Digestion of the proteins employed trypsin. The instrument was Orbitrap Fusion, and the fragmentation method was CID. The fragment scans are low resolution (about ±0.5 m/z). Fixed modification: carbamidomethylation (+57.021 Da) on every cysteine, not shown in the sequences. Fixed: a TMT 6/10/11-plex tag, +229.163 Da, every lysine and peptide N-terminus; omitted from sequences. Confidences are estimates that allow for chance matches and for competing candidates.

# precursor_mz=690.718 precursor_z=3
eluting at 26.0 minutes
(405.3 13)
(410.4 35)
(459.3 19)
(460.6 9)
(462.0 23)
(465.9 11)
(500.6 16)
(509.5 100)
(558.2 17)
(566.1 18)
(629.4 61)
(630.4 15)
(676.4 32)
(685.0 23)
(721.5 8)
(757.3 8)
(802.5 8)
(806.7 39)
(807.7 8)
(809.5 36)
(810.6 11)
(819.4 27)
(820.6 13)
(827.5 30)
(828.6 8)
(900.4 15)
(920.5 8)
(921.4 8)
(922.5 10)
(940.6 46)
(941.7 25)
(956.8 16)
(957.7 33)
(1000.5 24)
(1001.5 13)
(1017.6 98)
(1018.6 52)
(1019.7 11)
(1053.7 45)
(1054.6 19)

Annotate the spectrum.
410.4 -> y6^2+ or y3-H2O; 459.3 -> b2; 509.5 -> y8^2+; 558.2 -> b3; 566.1 -> y9^2+; 629.4 -> b4; 630.4 -> b4 M+1; 685.0 -> prec-H2O^3+; 721.5 -> y12^2+; 757.3 -> y13^2+; 802.5 -> y6-NH3; 806.7 -> y14^2+; 809.5 -> b6-H2O; 810.6 -> b6-H2O M+1; 819.4 -> y6; 820.6 -> y6 M+1; 827.5 -> b6; 828.6 -> b6 M+1; 900.4 -> b14^2+; 920.5 -> y7; 922.5 -> b7-H2O; 940.6 -> b7; 941.7 -> b7 M+1; 1017.6 -> y8; 1018.6 -> y8 M+1; 1053.7 -> b8; 1054.6 -> b8 M+1

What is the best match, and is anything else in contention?
NDVAPTIIPTPMYRPR
Probability correct: 99%